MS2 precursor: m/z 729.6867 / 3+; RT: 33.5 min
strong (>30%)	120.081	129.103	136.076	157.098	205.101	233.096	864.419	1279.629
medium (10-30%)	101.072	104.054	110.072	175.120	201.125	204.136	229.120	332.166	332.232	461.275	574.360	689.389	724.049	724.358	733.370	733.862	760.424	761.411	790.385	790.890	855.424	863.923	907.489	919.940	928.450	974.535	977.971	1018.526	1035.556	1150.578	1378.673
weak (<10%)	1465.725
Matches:
#1 TMVEFNSVEDQFADLEKGK, 99%
Modified residues: none
Intensity explained: 78%
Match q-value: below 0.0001
Protein match: PspA/IM30 family (DEACI_2451, A0A8S0WGD1)
Precursor neutral mass: 2186.038 Da
Residues whose order the peaks leave open: T1-M2, S7-V8, G18-K19
Peak assignments: 205.101 a2, 233.096 b2, 129.103 y1-H2O, 120.081 imm(F), 1279.629 y11, 864.419 y15++ 13C, 229.120 int. VE, 863.923 y15++, 977.971 y17++, 790.890 y14++ 13C, 760.424 y7, 928.450 y16++, 1150.578 y10, 790.385 y14++, 104.054 imm(M), 204.136 y2, 907.489 y8, 574.360 y5, 332.232 y3, 201.125 int. VE-CO, 1035.556 y9, 919.940 y16-NH3++, 461.275 y4, 724.358 y13-H2O++, 689.389 y6, 1018.526 y9-NH3, 733.370 y13++, 332.166 b3, 101.072 imm(Q), 1465.725 y13

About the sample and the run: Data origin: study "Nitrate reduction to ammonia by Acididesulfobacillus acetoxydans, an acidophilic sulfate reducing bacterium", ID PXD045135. The material is from Acididesulfobacillus acetoxydans. The sample: strain: DSM 29876; material: cells; medium: anoxic basal medium with glycerol and yeast extract; time: mid-exponential phase; treatment: nitrate as electron acceptor (20 mM nitrate). Digestion protease: trypsin. Run on Orbitrap Exploris 480, fragmented with HCD.